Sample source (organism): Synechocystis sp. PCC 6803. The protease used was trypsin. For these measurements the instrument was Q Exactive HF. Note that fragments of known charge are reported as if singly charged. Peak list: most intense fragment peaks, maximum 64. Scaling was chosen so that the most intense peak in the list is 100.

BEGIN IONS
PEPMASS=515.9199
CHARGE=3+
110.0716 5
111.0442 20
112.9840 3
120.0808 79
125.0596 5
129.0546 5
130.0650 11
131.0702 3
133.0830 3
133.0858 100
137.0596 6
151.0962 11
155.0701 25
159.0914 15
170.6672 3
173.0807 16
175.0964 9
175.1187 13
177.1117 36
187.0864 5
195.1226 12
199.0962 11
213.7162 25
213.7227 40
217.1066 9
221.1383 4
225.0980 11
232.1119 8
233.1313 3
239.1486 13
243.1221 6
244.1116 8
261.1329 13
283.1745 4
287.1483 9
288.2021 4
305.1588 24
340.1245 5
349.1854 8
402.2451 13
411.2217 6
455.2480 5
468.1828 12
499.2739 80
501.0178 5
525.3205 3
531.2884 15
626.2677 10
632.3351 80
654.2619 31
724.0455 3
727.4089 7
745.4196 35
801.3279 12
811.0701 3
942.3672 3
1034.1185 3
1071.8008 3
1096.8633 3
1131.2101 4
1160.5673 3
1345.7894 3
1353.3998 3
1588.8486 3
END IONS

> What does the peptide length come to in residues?
12 residues in total.

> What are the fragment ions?
  632.3351 y5
  120.0808 F immonium
  745.4196 y6
  654.2619 b5
  159.0914 W immonium
  531.2884 y4
  402.2451 y3
  175.1187 y1
  468.1828 b4
  801.3279 b6
  225.0980 b2
  626.2677 a5
  727.4089 y6-H2O
  340.1245 b3
  110.0716 H immonium
  288.2021 y2

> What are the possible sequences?
SHDQWFLTENIR
Match confidence: confident

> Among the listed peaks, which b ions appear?
b2, b3, b4, b5 and b6.

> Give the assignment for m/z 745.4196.
The ion observed at m/z 745.4196 is y6. It represents the last 6 residues (LTENIR), charge 1+.

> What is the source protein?
Nitrate/nitrite binding protein NrtA (nrtA, P73452), residues 362 to 373.